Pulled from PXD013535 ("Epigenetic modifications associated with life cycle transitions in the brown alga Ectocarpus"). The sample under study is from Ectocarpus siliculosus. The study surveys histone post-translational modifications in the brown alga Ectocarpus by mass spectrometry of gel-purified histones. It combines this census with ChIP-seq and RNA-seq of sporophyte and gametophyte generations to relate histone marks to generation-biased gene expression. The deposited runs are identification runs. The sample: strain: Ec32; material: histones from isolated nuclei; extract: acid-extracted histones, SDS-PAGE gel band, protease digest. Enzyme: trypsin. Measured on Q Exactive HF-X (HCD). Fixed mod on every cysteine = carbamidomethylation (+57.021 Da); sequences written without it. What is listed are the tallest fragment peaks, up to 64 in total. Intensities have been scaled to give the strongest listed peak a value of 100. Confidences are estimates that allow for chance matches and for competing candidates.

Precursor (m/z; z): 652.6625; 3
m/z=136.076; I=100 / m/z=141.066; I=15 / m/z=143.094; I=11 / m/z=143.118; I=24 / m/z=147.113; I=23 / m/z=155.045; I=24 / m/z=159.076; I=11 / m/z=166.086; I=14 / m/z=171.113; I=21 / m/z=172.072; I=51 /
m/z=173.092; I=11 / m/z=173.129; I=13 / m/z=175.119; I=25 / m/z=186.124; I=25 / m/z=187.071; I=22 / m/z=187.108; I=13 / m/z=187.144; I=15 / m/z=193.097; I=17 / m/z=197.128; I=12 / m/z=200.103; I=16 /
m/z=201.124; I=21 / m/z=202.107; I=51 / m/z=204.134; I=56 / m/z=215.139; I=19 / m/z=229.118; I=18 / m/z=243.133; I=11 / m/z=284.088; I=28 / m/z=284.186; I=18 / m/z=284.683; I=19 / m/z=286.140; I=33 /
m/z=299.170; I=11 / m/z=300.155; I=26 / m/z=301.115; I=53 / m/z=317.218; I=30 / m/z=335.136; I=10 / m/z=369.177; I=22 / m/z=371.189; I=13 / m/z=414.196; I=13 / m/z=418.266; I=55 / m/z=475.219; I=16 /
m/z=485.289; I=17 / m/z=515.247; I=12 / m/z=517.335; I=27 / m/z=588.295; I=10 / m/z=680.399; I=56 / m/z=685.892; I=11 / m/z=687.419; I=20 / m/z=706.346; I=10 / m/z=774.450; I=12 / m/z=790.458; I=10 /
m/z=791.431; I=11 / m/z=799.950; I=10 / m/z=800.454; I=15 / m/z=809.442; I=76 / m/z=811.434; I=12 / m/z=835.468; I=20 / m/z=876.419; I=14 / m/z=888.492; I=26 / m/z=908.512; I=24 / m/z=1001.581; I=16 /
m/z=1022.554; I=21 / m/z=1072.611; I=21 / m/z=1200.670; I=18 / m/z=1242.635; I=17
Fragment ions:
- y1+, 147.113
- y2+, 204.134
- y3+, 317.218
- y4+, 418.266
- y5+, 517.335
- y6+, 680.399
- y7+, 809.442
- y8+, 908.512
- y9+, 1022.554
- y11+, 1242.635
- b2+, 172.072
- b3+, 301.115
- b4+, 414.196
- b5+, 515.247
- y2-H2O+, 186.124
- y2-NH3+, 187.108
- y4-NH3++, 201.124
- y7-H2O+, 791.431
- b2-NH3+, 155.045
- b3-NH3+, 284.088
- internal IG-CO, 143.118
- internal IG, 171.113
- internal TA, 173.092
- internal LT-CO, 187.144
- internal LT-H2O, 197.128
- internal AQ, 200.103
- internal LT, 215.139
- internal VE, 229.118
- internal EL, 243.133
- internal GYN, 335.136
- Imm-Y, 136.076
Likeliest peptide: GNELTAQGYNVEYVTIGK
Reliability: 99%
PTMs: none | Elemental formula: C86H134N22O30 | Intensity explained: 61% | Backbone bonds with an ion: 14 of 17 | Protein match: ATP synthase gamma chain, chloroplastic (ATP, D8LBF0) | Location: 160-177 | Organism: Ectocarpus siliculosus | Precursor neutral mass: 1954.966 Da | Stretches of unproven order: G1-N2, A6-Q7, G8-Y9
Probably mixed in: ADVADLAVQALNSPSTVRK [z=3] - b2+ 187.071, b3+ 286.140, y6+ 687.419, y7+ 774.450, y8+ 888.492, y9+ 1001.581, y10+ 1072.611, y11+ 1200.670